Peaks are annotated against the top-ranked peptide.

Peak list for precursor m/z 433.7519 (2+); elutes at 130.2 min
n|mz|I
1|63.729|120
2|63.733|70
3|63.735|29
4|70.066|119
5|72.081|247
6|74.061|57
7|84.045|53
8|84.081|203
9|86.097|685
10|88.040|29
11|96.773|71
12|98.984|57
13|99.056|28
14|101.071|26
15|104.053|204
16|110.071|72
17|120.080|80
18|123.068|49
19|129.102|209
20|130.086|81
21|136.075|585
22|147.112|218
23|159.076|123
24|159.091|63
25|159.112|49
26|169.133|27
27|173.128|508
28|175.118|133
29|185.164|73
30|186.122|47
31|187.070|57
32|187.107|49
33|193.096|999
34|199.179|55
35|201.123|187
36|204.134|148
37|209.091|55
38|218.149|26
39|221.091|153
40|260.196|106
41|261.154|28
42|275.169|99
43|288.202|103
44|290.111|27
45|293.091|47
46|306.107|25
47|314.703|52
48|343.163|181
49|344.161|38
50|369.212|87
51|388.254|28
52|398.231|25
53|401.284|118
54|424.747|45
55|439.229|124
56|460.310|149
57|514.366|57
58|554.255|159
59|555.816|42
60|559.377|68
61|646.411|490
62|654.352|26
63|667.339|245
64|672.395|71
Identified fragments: y1 (147.112) | y2 (260.196) | y4 (460.310) | y5 (559.377) | y6 (646.411) | b2 (221.091) | y1-18 (129.102) | y1-17 (130.086) | y6-18^2+ (314.703) | b3-18 (290.111) | a2 (193.096) | precursor-18^2+ (424.747) | SV-28 internal (159.112) | SI-28 internal (173.128) | SV internal (187.107) | SI internal (201.123) | imm(V) (72.081) | imm(K-17) (84.081) | imm(L/I) (86.097) | imm(Y) (136.075)
Interpretation: GYSVSILK, 98%
Mods: none; Formula: C40H67N9O12; Theoretical neutral mass: 865.4909 Da; Explained intensity: 60%; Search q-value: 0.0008

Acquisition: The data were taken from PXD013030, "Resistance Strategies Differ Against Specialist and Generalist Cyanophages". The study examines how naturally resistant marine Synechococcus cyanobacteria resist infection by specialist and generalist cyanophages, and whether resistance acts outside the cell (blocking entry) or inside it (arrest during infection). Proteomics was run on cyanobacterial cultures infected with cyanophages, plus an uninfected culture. Sample details: organism: Synechococcus; treatment: cyanophage infection. The digestion used trypsin. Instrument: Q Exactive; fragmentation: HCD.